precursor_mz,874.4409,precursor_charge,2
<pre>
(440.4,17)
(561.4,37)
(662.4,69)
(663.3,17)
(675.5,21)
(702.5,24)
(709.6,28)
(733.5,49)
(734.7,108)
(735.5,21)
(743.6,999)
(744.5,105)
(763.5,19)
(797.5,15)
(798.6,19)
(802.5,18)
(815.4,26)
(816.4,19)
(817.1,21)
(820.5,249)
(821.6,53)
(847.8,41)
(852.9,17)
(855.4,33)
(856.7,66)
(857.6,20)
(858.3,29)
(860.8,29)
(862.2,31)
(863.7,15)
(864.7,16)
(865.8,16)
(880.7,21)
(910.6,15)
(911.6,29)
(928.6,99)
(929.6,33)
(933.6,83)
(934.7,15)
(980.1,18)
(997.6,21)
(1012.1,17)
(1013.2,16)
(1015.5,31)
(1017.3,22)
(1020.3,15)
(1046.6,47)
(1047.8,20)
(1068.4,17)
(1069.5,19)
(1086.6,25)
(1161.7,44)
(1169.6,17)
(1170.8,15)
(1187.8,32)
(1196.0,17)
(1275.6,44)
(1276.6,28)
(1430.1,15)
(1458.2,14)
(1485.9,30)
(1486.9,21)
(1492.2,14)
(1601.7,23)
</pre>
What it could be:
#1 DFPLNDLLSATE[Carbamidomethyl]LDK [45%]
#2 DFPLNDLLSATELD[Carbamidomethyl]K [25%]
The site of the modification is ambiguous.
Measured neutral mass: 1746.867 Da
Interpreted peaks (first sequence):
* 561.4 = y4
* 662.4 = y5
* 663.3 = y5 isotope
* 702.5 = b6
* 733.5 = y6
* 734.7 = y13-H2O 2+
* 743.6 = y13 2+
* 815.4 = b7
* 817.1 = y14 2+
* 820.5 = y7
* 821.6 = y7 isotope
* 911.6 = b8-NH3
* 928.6 = b8
* 929.6 = b8 isotope
* 933.6 = y8
* 934.7 = y8 isotope
* 997.6 = b9-H2O
* 1015.5 = b9
* 1046.6 = y9
* 1047.8 = y9 isotope
* 1086.6 = b10
* 1161.7 = y10
* 1187.8 = b11
* 1275.6 = y11
* 1276.6 = y11 isotope
* 1485.9 = y13

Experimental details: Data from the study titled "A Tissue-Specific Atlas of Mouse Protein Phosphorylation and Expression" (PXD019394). In terms of species, the sample is from Mus musculus. Conditions of this sample: run type: fraction series; material: brain; extract: whole proteome, in-gel tryptic digest; fraction: 1. Protein cleavage by trypsin. Fragmentation by CID; spectra measured on LTQ Orbitrap. Fragment tolerance: 0.5 m/z.